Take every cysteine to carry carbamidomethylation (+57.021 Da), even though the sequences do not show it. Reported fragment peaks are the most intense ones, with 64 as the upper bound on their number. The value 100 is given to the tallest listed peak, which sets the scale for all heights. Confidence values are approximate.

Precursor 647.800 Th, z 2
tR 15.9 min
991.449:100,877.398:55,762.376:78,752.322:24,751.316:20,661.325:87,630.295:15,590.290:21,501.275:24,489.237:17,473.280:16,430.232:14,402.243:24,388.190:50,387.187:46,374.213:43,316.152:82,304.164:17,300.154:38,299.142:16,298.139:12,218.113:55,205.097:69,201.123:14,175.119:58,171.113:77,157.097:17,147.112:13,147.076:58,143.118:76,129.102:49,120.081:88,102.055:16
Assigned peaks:
imm(F): 120.081
internal GV-CO: 129.102
internal GV: 157.097
y1+: 175.119
b2+: 205.097
b3+: 304.164
y3+: 374.213
y4+: 489.237
y5+: 590.290
y6+: 661.325
y7+: 762.376
y8+: 877.398
y9+: 991.449
Hits:
#1 FGVNDTATDAQR (strong, 90%)
Modified residues: none
Chemical formula: C53H83N17O21
Calculated monoisotopic mass: 1293.5949 Da
Cleavages seen: 9 of 11
Source protein: Lipoprotein (MXAN_5400, Q1D1C6)
Position in protein: 495-506
Organism: Myxococcus xanthus
Precursor neutral mass: 1293.585 Da
Order not shown by the fragments: F1-G2, A10-Q11

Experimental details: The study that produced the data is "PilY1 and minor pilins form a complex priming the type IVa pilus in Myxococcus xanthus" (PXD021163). This one is from Myxococcus xanthus DK 1622. Sample conditions: strain: DK1622 derivative. Cleaved with trypsin. The spectra were recorded on Q Exactive.